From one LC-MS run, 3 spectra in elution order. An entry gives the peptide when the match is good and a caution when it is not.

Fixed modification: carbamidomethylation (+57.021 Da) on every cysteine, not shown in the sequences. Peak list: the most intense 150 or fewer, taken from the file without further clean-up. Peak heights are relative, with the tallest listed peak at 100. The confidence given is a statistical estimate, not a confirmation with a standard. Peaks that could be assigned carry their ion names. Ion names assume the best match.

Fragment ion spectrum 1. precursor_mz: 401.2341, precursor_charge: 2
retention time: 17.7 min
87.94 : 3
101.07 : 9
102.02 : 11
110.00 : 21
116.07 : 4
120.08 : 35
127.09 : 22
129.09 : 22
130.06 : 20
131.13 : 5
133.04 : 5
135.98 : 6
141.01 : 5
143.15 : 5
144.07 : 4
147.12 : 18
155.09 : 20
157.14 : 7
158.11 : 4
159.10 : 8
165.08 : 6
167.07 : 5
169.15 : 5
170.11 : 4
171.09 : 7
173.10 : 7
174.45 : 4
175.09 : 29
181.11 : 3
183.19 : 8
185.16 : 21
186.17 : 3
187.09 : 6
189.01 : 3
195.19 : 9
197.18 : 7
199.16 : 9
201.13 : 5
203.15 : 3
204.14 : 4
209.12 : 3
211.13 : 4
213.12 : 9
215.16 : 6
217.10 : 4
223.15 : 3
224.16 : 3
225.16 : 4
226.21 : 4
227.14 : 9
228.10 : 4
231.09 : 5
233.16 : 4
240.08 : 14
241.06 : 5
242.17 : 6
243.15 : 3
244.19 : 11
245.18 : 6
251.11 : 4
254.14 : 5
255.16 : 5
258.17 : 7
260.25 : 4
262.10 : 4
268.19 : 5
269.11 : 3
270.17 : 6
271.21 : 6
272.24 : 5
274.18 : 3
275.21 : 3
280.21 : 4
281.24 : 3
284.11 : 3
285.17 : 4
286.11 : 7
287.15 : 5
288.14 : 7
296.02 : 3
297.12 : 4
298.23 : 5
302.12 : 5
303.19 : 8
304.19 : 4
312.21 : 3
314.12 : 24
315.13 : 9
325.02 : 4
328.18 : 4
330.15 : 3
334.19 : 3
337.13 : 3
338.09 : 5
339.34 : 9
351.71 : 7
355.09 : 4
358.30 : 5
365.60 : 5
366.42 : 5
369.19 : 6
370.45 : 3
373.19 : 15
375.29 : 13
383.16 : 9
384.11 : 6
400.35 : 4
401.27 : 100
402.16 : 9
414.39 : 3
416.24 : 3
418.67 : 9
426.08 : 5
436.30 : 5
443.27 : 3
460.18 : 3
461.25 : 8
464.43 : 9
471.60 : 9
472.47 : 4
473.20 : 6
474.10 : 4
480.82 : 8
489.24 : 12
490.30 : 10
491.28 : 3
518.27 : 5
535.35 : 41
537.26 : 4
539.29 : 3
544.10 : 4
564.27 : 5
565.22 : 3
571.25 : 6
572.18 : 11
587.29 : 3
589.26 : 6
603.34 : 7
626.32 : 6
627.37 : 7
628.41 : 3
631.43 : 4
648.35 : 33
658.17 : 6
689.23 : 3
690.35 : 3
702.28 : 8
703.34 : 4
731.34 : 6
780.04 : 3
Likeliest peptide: unidentified
Observed mass: 800.454 Da

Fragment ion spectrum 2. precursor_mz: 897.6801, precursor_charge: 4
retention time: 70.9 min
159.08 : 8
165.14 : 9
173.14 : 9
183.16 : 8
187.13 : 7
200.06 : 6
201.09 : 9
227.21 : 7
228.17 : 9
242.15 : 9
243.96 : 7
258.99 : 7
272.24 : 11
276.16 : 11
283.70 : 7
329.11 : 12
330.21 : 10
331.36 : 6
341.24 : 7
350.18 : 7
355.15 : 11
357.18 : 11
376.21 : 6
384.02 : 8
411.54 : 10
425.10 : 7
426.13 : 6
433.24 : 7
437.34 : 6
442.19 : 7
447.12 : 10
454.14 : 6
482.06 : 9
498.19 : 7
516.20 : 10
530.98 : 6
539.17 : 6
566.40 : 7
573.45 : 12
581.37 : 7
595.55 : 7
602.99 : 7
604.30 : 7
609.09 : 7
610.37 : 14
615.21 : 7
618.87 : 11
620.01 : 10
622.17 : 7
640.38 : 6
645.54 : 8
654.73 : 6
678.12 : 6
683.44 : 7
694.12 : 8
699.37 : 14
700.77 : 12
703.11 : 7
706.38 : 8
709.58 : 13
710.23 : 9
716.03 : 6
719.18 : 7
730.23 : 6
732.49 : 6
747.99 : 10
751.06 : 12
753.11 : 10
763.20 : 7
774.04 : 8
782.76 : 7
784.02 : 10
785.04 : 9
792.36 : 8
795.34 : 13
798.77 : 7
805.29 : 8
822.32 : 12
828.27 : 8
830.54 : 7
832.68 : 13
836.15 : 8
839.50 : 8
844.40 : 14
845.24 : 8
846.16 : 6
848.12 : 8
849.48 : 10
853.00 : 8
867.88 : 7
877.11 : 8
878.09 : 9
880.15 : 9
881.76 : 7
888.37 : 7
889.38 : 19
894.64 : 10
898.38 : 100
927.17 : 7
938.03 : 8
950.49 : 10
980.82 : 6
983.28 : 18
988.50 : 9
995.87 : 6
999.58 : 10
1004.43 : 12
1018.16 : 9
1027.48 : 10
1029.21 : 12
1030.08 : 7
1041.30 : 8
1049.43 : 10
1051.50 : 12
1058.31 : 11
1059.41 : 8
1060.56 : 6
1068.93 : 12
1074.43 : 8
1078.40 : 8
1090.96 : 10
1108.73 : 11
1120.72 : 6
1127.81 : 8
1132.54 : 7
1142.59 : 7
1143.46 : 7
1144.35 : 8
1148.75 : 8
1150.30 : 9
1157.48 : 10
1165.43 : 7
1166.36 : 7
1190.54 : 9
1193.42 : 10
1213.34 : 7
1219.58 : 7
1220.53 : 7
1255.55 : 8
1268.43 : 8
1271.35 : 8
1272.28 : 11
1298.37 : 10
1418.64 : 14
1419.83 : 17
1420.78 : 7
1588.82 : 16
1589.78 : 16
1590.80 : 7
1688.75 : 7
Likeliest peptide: unidentified
Observed mass: 3586.691 Da

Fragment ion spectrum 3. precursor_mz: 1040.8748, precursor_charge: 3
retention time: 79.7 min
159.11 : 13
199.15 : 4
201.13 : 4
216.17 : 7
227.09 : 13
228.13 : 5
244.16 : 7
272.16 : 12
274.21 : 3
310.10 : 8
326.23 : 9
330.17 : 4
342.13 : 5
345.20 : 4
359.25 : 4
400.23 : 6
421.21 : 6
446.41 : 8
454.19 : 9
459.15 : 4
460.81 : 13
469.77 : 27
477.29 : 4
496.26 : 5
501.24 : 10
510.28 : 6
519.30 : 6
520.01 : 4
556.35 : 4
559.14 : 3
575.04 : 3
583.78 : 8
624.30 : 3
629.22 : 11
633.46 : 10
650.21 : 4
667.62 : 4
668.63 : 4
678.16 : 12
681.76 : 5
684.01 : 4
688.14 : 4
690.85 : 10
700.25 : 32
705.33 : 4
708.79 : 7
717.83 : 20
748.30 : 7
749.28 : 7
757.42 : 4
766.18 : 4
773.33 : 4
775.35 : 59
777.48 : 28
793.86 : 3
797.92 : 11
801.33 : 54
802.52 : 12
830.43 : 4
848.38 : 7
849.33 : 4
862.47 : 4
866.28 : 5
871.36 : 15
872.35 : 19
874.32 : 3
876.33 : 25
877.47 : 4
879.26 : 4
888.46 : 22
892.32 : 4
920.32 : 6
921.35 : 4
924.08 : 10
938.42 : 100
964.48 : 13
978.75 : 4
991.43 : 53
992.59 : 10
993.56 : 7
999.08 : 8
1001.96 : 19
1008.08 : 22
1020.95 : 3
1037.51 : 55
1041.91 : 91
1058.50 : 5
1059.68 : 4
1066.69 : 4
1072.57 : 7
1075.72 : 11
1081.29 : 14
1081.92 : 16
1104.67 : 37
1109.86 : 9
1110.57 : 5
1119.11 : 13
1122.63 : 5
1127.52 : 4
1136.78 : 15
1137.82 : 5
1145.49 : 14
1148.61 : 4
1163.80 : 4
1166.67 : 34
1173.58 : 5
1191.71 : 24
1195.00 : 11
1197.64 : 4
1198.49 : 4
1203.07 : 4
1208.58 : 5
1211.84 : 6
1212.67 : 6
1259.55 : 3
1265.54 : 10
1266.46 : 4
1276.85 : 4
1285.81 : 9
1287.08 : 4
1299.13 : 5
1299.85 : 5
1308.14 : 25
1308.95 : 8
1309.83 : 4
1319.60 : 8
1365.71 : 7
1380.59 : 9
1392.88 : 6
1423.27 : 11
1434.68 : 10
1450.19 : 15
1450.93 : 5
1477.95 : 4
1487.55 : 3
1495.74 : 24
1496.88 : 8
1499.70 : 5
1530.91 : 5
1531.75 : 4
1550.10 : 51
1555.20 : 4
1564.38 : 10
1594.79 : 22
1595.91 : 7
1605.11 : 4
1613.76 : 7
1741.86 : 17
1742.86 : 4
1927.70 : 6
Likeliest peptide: unassigned
Observed mass: 3119.603 Da

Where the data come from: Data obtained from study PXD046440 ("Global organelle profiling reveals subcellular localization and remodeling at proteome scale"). The study's record names Homo sapiens and Human coronavirus OC43. The study maps the subcellular location of human proteins by immuno-capture of organelles and subcellular structures from HEK293 cells carrying CRISPR-introduced endogenous tags, followed by mass spectrometry. It also profiles how protein localization changes after infection with coronavirus OC43. A centrifugation-based nuclear/organelle/cytosol fractionation complements the immunoprecipitations. Sample details: strain: HEK293; material: cells. Digestion: trypsin. Fragment spectra were generated by HCD and measured on Orbitrap Fusion Lumos. The fragment scans are low resolution (about ±0.5 m/z).